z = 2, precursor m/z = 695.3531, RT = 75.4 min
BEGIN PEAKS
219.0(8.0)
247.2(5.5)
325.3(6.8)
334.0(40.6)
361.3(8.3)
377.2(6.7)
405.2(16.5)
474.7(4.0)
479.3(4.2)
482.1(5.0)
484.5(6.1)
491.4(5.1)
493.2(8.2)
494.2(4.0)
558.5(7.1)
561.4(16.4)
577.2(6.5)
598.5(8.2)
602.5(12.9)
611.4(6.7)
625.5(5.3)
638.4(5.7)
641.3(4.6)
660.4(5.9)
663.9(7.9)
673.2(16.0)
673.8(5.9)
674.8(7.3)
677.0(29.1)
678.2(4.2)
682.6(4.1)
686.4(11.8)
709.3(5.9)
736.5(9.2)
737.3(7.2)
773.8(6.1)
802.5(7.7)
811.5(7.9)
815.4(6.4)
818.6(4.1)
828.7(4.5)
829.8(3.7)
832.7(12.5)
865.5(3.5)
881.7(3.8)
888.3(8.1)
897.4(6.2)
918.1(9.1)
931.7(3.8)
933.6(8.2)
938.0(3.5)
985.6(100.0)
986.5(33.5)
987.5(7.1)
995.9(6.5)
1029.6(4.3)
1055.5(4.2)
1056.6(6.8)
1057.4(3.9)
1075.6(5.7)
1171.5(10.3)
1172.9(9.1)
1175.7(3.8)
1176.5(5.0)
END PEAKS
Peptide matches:
  FADAPEVVSLADR | almost certain
Mods: none
Calculated monoisotopic mass: 1388.6936 Da
Protein: Dimodular nonribosomal peptide synthase (dhbF, P45745)
Position in protein: 203-215
Measured neutral mass: 1388.692 Da
Order taken from the database: F1-A2, E6-V7, S9-L10, A11-R13
Fragment annotation: 219.0 is b2 | 334.0 is b3 | 361.3 is y3 | 377.2 is a4 | 405.2 is b4 | 493.2 is y9²⁺ | 561.4 is y5 | 660.4 is y6 | 686.4 is prec-H2O²⁺ | 811.5 is b8-H2O | 888.3 is y8 | 985.6 is y9 | 986.5 is y9 iso1 | 1029.6 is b10 | 1056.6 is y10 | 1057.4 is y10 iso1 | 1171.5 is y11

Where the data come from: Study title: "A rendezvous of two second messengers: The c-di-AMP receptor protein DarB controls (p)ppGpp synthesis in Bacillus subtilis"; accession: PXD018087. In terms of species, the sample is from Bacillus subtilis subsp. subtilis str. 168. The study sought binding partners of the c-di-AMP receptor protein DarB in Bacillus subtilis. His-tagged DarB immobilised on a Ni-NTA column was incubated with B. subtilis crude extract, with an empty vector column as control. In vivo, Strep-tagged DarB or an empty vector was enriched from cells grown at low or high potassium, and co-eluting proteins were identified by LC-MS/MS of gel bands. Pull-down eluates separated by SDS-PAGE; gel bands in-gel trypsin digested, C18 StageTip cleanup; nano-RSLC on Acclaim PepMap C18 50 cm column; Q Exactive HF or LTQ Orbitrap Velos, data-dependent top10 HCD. Digested with trypsin. Peptides were fragmented with CID. Fragment tolerance: 0.5 m/z.